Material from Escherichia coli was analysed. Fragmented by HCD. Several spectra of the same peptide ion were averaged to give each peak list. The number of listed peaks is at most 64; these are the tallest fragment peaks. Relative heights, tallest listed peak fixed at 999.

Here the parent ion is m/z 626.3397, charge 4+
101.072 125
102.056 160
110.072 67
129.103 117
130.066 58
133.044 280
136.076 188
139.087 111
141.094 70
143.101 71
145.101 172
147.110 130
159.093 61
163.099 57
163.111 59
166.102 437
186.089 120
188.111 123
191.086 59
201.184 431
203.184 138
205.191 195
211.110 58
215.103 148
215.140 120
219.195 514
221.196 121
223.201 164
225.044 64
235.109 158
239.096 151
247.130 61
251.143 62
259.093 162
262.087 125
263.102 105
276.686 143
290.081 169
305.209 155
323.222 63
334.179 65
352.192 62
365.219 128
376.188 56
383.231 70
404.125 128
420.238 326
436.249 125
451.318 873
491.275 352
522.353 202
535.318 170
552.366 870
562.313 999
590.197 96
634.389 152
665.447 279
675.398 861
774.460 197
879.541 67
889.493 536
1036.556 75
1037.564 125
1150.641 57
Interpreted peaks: 451.318 is y1 +K[iTRAQ8plex], 552.366 is y2 +T, 276.686 is y2²⁺, 665.447 is y3 +I, 879.541 is y5 +DV, 420.238 is b1 +[iTRAQ8plex]-D, 491.275 is b2 +A, 562.313 is b3 +A, 675.398 is b4 +L, 774.460 is b5 +V, 889.493 is b6 +D, 1036.556 is b7 +F, 186.089 is internal NA, 215.103 is internal VD, 215.140 is internal IT, 235.109 is internal DF-CO, 262.087 is internal C[Carbamidomethyl]E-CO, 263.102 is internal DF, 290.081 is internal C[Carbamidomethyl]E, 376.188 is internal DFL, 404.125 is internal C[Carbamidomethyl]EN, 102.056 is imm. E, 133.044 is imm. C(cam), 305.209 is whole tag
Putative peptide: [iTRAQ8plex]-DAALVDFLC[Carbamidomethyl]ENADVITK[iTRAQ8plex]
Match confidence: very strong, 99%
Lower-ranked matches: none close
Mods: an iTRAQ 8-plex tag on the N-terminus, carbamidomethylation on C9 and an iTRAQ 8-plex tag on K17
Elemental formula: C96[13C]14H180N26[15N]2O35S
Explained intensity: 58%
Protein match: N-acetylglucosamine-6-phosphate deacetylase (nagA, P0AF18)
Position in protein: 152-168
Species: Escherichia coli
Order not fixed by the main ion series: L8-A12, D13-V14